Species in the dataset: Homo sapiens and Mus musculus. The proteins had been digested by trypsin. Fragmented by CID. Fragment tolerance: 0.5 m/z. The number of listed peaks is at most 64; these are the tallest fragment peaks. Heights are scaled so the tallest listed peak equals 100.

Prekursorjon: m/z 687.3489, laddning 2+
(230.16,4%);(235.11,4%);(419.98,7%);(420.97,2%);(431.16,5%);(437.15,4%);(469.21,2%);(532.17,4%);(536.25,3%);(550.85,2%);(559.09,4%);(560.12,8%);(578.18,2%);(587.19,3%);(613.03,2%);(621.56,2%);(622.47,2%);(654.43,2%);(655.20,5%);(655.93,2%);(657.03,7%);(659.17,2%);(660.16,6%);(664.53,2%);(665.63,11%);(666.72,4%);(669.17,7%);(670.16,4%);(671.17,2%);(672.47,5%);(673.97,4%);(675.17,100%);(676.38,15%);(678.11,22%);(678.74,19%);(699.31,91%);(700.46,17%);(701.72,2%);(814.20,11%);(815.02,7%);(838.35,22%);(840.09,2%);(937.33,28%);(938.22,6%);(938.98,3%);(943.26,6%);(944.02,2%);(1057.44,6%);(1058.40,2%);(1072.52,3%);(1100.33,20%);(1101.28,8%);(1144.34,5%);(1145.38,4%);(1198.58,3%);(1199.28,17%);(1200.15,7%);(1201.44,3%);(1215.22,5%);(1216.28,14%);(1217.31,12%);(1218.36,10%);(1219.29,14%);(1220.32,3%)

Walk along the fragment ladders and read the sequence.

Precursor at m/z 687.3489 and 2+, hence neutral mass 1372.683 Da.

Series: y; read from: C-terminus; start: water plus a proton (19.018):
y? 437.15: +418.13 = an unread stretch
y? 536.25: +99.10 = V
y? 699.31: +163.06 = Y
y? 814.20: +114.89 = D
y? 943.26: +129.06 = E
y? 1057.44: +114.18 = N
MH+ minus the last y ion: 316.25 = S with the terminal +229.16

b ladder from the N-terminus, baseline proton = 1.007:
b2 431.16: +430.15 = a gap (could be N + S, after taking off the terminal +229.16, in either order)
b3 560.12: +128.96 = E
b4 675.17: +115.05 = D
b5 838.35: +163.18 = Y
b6 937.33: +98.98 = V
b7 1100.33: +163.00 = Y
b8 1199.28: +98.95 = V
MH+ minus water minus the last b ion: 156.40 = R

Calculated mass 1372.683 Da; matched peptide (tmt)-SNEDYVYVR.

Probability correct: 99%
Peak assignments: 419.98 is y3-NH3, 420.97 is y3-NH3+i, 431.16 is b2, 437.15 is y3, 532.17 is a3, 536.25 is y4, 560.12 is b3, 675.17 is b4, 678.11 is p-H2O²⁺, 699.31 is y5, 700.46 is y5+i, 814.20 is y6, 838.35 is b5, 937.33 is b6, 938.22 is b6+i, 943.26 is y7, 1057.44 is y8, 1058.40 is y8+i, 1100.33 is b7, 1101.28 is b7+i, 1199.28 is b8, 1200.15 is b8+i